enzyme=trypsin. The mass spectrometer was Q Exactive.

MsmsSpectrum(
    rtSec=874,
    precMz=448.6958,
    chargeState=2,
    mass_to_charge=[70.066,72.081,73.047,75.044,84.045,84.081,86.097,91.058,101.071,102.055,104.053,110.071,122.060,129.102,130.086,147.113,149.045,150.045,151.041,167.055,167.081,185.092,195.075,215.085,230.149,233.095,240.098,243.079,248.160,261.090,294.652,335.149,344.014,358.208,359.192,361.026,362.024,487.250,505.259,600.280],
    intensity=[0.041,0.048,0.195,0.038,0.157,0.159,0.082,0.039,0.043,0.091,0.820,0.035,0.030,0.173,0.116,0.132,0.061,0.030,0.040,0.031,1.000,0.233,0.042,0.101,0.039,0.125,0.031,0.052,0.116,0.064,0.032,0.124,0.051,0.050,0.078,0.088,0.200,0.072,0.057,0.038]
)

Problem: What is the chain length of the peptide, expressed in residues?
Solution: The peptide is 7 residues long.

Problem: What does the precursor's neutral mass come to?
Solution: The value is 895.377 Da, the product of (m/z − 1.00728) and 2.

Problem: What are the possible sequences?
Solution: EMMEQTK
Conf.: high
Not ruled out: nothing close

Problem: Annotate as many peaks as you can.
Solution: 104.053 (imm. M), 129.102 (y1-H2O), 84.081 (imm. K-NH3), 84.045 (imm. E-H2O), 147.113 (y1), 233.095 (a2), 248.160 (y2), 130.086 (y1-NH3), 102.055 (a1), 359.192 (y3-NH3), 487.250 (y4-H2O), 261.090 (b2), 505.259 (y4), 243.079 (b2-H2O), 358.208 (y3-H2O), 101.071 (imm. Q), 230.149 (y2-H2O)

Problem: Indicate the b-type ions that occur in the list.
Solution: b2.

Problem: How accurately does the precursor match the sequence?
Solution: The theoretical m/z is 448.6962, which gives an error of -1.0 ppm.

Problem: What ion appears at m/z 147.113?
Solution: m/z 147.113 corresponds to y1, i.e. the last residue (K), charge 1+.